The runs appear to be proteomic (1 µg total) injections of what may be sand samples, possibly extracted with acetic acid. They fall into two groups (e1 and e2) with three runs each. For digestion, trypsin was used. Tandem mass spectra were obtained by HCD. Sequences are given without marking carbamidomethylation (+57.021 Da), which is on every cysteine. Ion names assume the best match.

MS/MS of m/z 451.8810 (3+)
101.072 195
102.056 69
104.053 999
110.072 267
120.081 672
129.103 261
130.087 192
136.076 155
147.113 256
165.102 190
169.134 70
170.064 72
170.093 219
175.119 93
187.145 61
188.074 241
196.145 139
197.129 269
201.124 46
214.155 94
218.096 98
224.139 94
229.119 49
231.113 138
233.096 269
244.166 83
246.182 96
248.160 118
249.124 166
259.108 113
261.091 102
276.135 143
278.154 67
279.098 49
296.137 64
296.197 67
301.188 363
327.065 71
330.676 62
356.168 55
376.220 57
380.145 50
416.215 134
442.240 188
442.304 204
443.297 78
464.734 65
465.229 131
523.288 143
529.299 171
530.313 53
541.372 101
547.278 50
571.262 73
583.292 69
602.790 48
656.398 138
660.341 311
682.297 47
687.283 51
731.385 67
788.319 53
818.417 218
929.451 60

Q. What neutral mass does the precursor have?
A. In daltons, 1352.621, from (m/z − 1.00728) × 3.

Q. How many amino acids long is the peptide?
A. Length: 11 residues.

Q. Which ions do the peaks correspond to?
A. 147.113: y1 +K, 248.160: y2 +T, 376.220: y3 +Q, 523.288: y4 +F, 660.341: y5 +H, 330.676: y5(2+), 731.385: y6 +A, 818.417: y7 +S, 547.278: y9(2+) +FQ, 261.091: b2 +ME, 129.103: y1-18, 130.087: y1-17, 929.451: y8-17, 464.734: y8-18(2+), 465.229: y8-17(2+), 602.790: y10-18(2+), 233.096: a2, 276.135: internal-FQ, 296.137: internal-SAH, 101.072: imm(Q), 102.056: imm(E), 104.053: imm(M), 110.072: imm(H), 120.081: imm(F)

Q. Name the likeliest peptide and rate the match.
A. MEFQSAHFQTK (confidence 0.99)